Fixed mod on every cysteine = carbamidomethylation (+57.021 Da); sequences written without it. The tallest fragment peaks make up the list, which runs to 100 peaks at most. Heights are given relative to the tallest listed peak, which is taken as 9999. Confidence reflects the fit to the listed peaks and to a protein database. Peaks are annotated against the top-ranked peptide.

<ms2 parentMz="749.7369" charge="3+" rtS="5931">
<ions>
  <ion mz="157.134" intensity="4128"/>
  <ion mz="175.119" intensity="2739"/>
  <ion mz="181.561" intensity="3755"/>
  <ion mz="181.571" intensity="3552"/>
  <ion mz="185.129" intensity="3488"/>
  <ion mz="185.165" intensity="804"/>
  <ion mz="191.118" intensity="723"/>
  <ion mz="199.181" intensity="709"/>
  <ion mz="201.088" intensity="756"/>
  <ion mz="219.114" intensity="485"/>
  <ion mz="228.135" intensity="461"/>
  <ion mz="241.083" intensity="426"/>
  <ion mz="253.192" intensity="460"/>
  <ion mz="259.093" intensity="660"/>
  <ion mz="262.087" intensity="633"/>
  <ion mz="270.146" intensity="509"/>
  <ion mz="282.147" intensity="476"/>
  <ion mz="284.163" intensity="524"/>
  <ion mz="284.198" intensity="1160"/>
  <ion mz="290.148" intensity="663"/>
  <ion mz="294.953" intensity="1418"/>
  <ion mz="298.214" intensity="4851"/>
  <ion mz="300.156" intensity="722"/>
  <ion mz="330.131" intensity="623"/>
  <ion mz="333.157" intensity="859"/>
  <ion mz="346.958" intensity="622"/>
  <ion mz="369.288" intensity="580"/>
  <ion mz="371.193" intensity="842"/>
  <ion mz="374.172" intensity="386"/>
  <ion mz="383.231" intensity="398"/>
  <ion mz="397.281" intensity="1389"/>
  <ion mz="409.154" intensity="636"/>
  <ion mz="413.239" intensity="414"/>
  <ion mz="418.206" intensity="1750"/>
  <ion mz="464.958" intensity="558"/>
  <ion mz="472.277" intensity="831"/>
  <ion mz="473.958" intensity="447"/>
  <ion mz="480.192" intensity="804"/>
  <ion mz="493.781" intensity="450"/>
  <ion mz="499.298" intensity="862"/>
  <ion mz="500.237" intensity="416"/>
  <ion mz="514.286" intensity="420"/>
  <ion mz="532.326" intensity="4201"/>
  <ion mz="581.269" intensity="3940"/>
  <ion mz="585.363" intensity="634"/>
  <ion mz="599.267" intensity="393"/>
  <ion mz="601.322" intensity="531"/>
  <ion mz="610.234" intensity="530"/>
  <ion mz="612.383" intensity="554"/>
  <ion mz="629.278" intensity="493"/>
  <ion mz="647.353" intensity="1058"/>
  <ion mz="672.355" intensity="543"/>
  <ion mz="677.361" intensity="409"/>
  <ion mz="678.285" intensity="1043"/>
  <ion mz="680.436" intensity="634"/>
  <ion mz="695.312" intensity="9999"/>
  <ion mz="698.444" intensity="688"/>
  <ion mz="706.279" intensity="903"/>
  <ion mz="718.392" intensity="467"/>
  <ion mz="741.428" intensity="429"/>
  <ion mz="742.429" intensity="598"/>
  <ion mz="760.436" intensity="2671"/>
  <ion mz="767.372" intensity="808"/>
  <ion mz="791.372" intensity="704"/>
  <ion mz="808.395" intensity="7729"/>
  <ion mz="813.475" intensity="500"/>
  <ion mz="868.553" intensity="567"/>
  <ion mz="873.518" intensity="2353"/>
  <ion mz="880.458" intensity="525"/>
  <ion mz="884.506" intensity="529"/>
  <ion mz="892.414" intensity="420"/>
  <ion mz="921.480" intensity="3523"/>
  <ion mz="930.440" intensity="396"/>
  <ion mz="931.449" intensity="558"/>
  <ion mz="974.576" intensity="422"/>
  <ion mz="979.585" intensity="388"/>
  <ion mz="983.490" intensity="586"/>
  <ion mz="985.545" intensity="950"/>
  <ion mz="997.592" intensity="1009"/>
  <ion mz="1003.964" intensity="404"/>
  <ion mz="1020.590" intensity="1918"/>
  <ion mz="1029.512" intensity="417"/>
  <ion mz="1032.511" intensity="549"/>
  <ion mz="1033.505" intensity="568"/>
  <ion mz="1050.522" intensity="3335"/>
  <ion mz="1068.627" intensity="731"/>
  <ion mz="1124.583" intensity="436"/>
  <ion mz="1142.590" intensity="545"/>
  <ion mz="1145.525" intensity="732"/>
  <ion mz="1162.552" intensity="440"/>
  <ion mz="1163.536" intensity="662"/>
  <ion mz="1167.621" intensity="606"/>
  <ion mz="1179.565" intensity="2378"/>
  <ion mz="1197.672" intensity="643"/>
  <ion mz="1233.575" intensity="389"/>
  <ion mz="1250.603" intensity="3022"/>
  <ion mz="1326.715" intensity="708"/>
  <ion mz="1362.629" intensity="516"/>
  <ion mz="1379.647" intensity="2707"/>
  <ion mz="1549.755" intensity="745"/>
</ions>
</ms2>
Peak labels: 695.31 -> y5, 808.40 -> y6, 298.21 -> b3, 157.13 -> a2, 581.27 -> y4, 921.48 -> y7, 185.13 -> b2, 1050.52 -> y8, 1250.60 -> y10, 175.12 -> y1, 1379.65 -> y11, 1179.57 -> y9, 418.21 -> y3, 397.28 -> b4, 284.20 -> int LK[+42.0106], 678.29 -> y5-NH3, 997.59 -> b9, 499.30 -> b9++, 371.19 -> int K[+42.0106]EA, 472.28 -> int STLK[+42.0106], 201.09 -> int EA, 1549.76 -> y12, 1068.63 -> b10, 300.16 -> int K[+42.0106]E, 1326.72 -> b12, 791.37 -> y6-NH3, 698.44 -> b7, 290.15 -> y2, 259.09 -> int EE, 1197.67 -> b11, 585.36 -> b6, 680.44 -> b7-H2O, 330.13 -> int EAE, 369.29 -> a4, 1033.51 -> y8-NH3, 868.55 -> b8, 1032.51 -> y8-H2O, 1362.63 -> y11-NH3, 282.15 -> int K[+42.0106]E-H2O, 228.14 -> int LN, 241.08 -> int EE-H2O, 514.29 -> int TLK[+42.0106]E, 500.24 -> int K[+42.0106]EAE, 413.24 -> int LK[+42.0106]E, 1233.58 -> y10-NH3, 979.59 -> b9-H2O
ID: AILVSTLK[+42.0106]EAEELLNYQDR, 99%
Formula: C99H163N25O34 | Theoretical neutral mass: 2246.1794 Da | Precursor mass error: +4.2 ppm | Matched intensity: 62% | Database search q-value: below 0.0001 | Protein: D-serine dehydratase (DSD1, P53095) | Position in protein: 82-100 | Precursor neutral mass: 2246.189 Da
Probably co-isolated: AFNM[+15.9949]FILDPIFR/2 at m/z 750.39, with 219.11 -> b2, 333.16 -> b3, 480.19 -> b4, 532.33 -> y4, 647.35 -> y5, 760.44 -> y6, 873.52 -> y7, 1020.59 -> y8, 1167.62 -> y9

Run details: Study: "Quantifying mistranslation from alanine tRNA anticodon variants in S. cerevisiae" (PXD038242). Material from Saccharomyces cerevisiae was analysed. The sample: material: cells; medium: medium lacking leucine and uracil. Proteins were proteolysed with trypsin. The mass spectrometer used was Orbitrap Eclipse, with HCD as the fragmentation method.